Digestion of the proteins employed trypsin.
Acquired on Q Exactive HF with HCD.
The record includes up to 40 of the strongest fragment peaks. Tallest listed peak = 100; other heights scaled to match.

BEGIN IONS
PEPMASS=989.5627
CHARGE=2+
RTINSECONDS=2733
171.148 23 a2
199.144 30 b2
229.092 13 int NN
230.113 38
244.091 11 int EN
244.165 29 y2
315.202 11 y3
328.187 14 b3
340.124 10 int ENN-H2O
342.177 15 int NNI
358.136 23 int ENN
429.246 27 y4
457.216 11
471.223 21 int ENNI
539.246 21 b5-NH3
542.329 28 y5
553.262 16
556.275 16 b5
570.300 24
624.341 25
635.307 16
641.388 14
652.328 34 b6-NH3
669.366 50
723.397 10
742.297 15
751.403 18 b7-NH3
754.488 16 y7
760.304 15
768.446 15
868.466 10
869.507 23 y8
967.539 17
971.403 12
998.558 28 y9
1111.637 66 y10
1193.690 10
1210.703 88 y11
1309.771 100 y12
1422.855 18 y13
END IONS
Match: VVENNIVVLEDLVLNAPK (99%)
Modified residues: none | Formula: C89H152N22O28 | Monoisotopic mass: 1977.1146 Da | Intensity explained: 70% | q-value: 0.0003 | Observed mass: 1977.111 Da